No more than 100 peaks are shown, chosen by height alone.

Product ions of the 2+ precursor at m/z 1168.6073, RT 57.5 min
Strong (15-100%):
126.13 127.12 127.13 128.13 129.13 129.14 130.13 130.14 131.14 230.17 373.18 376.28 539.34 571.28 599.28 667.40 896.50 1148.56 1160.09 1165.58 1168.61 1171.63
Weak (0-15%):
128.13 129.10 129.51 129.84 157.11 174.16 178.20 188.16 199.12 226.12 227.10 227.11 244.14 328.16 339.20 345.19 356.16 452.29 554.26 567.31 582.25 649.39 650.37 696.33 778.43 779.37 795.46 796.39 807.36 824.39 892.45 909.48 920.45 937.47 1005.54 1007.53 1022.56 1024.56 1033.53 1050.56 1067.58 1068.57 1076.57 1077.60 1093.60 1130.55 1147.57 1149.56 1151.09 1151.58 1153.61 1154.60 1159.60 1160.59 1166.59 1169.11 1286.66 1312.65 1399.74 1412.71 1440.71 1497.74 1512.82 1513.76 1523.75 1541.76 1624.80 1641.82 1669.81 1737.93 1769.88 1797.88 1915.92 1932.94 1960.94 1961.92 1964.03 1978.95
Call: RSEPEPQILDFQTQQYK(tmt)
Est. probability: 99%
Alternative assignments: none found
Calculated monoisotopic mass: 2335.2011 Da; Mass error: -0.5 ppm; Intensity explained: 90%; Backbone bonds with an ion: 14 of 16; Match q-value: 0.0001; Order taken from the database: R1-S2, P4-E5
Ions assigned: 126.13 tag reporter; 127.12 tag reporter; 127.13 tag reporter; 128.13 tag reporter; 128.13 tag reporter; 129.13 tag reporter; 129.14 tag reporter; 130.13 tag reporter; 130.14 tag reporter; 131.14 tag reporter; 226.12 int PQ; 227.10 int EP; 227.11 b2-NH3; 230.17 intact tag; 244.14 b2; 339.20 int PQI; 345.19 a3; 356.16 b3-NH3; 373.18 b3; 376.28 y1; 452.29 int PQIL; 539.34 y2; 567.31 int PQILD; 571.28 a5; 582.25 b5-NH3; 599.28 b5; 649.39 y3-H2O; 650.37 y3-NH3; 667.40 y3; 696.33 b6; 778.43 y4-NH3; 795.46 y4; 796.39 a7; 807.36 b7-NH3; 824.39 b7; 896.50 y5; 909.48 a8; 920.45 b8-NH3; 937.47 b8; 1007.53 y6-NH3; 1022.56 a9; 1024.56 y6; 1033.53 b9-NH3; 1050.56 b9; 1147.57 b10-H2O; 1148.56 b10-NH3; 1149.56 b10-NH3 iso1; 1153.61 y7-H2O; 1154.60 y7-NH3; 1159.60 prec-H2O^2+; 1160.09 prec-NH3^2+; 1160.59 prec-NH3^2+ iso1; 1165.58 b10; 1166.59 b10 iso1; 1168.61 prec^2+; 1169.11 prec^2+ iso1; 1171.63 y7; 1286.66 y8; 1312.65 b11; 1399.74 y9; 1412.71 a12; 1440.71 b12; 1512.82 y10; 1513.76 a13; 1523.75 b13-H2O; 1541.76 b13; 1641.82 a14; 1669.81 b14; 1737.93 y12; 1769.88 a15; 1797.88 b15; 1932.94 a16; 1960.94 b16; 1961.92 b16 iso1; 1964.03 y14

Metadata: Sampled organism(s): Mus musculus. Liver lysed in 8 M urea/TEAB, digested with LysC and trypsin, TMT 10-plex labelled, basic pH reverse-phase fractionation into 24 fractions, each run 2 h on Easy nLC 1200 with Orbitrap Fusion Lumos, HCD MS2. The sample: run type: fraction series; material: liver; genotype: Hlcs floxed; time: 24 h fasted; tmt mix: eGFP-injected control and iCre-injected Hlcs liver knockout; fraction: 18. Protease used: trypsin. Instrument: Orbitrap Fusion Lumos; fragmentation: HCD.